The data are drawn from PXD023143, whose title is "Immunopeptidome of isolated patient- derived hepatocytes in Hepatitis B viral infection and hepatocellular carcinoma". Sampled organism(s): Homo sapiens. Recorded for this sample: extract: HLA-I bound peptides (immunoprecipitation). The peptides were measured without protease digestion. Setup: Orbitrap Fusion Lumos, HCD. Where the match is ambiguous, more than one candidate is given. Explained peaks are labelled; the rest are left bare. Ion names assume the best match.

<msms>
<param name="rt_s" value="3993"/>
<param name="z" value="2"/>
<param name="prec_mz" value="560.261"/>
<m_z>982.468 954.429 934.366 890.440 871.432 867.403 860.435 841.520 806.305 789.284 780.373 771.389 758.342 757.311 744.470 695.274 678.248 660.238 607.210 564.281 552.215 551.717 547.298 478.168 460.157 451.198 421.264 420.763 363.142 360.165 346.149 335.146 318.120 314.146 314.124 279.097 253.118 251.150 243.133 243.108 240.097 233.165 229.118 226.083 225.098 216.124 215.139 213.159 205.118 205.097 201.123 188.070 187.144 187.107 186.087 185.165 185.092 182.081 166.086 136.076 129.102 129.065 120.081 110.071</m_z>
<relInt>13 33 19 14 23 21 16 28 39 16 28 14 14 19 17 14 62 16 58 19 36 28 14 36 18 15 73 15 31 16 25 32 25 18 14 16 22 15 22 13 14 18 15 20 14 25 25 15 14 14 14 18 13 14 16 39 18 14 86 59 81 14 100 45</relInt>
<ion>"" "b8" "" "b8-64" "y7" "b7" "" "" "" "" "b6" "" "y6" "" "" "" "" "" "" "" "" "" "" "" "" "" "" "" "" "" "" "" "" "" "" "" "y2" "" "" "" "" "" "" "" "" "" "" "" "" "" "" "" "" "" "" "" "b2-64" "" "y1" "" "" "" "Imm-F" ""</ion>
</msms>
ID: M[Oxidation]TIRFDSSF
Assignment confidence: 0.99
PTMs: oxidation on M1
Calculated monoisotopic mass: 1118.5066 Da
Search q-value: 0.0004
Source protein: Zinc finger protein 22 (ZNF22, P17026)
Protein positions: 35-43
Residues whose order the peaks leave open: M1-T2, R4-D6